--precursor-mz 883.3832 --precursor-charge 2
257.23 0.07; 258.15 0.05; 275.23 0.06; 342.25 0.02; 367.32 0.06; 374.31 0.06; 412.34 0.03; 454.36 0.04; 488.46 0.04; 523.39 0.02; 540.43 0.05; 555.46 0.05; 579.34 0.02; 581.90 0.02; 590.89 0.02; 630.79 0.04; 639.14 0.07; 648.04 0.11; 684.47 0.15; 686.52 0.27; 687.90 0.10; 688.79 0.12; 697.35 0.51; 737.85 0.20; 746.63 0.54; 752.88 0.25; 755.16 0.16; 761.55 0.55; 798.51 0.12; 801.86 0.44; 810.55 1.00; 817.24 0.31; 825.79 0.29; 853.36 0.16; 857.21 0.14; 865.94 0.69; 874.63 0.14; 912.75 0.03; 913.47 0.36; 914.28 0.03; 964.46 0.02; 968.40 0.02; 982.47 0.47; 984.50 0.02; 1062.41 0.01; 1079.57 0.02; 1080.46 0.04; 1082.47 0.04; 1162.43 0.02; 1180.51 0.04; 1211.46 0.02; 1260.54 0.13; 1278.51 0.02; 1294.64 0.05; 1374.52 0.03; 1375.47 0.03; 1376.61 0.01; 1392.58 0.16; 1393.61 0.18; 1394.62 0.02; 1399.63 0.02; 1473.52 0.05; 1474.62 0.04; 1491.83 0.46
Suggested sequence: [TMT6plex]-HSTENDS[Phospho]PTNVQQ
Certainty: firm
Error: -0.0 ppm
Intensity explained: 60%
Cleavages seen: 11 of 12
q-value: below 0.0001
Protein match: Protein farnesyltransferase/geranylgeranyltransferase type-1 subunit alpha (FNTA, P49354)
Taxon: Homo sapiens
Precursor neutral mass: 1764.752 Da
Stretches of unproven order: P8-T9
Fragment assignments: 257.23 [y2-H2O+] | 275.23 [y2+] | 367.32 [b1+] | 374.31 [y3+] | 454.36 [b2+] | 488.46 [y4+] | 540.43 [b8-H3PO4++] | 555.46 [b3+] | 648.04 [b10-H3PO4++] | 684.47 [b4+] | 686.52 [y6+] | 687.90 [b10-H2O++] | 746.63 [b11++] | 761.55 [b12-H3PO4++] | 798.51 [b5+] | 810.55 [b12++] | 853.36 [y7+] | 874.63 [prec-H2O++] | 913.47 [b6+] | 914.28 [b6+ 13C] | 982.47 [b7-H3PO4+] | 984.50 [y9-H3PO4+] | 1062.41 [b7-H2O+] | 1079.57 [b8-H3PO4+] | 1080.46 [b7+] | 1082.47 [y9+] | 1180.51 [b9-H3PO4+] | 1260.54 [b9-H2O+] | 1374.52 [b10-H2O+] | 1392.58 [b10+] | 1393.61 [b11-H3PO4+] | 1394.62 [b11-H3PO4+ 13C] | 1399.63 [y12+] | 1491.83 [b11+]

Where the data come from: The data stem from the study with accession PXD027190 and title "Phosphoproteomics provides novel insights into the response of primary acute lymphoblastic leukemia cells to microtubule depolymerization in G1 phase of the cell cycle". The sample analysed here came from Homo sapiens. RIPA lysis, FASP trypsin/LysC digestion, TMT10-plex labelling, TiO2 and Fe-NTA phosphopeptide enrichment, basic pH RP fractionation into 18 super-fractions, nanoLC C18, Orbitrap Fusion Lumos SPS-MS3. Conditions of this sample: strain: ALL-5 primary acute lymphoblastic leukemia cells; material: cells (G1 phase, elutriated); health: acute lymphoblastic leukemia; medium: Iscove's Modified Dulbecco's Medium with supplements; extract: phosphopeptide enriched (TiO2 and Fe-NTA). The protein sample was treated with trypsin for digestion. MS instrument: Orbitrap Fusion Lumos. Fragments were measured at unit resolution, so match them within 0.5 m/z.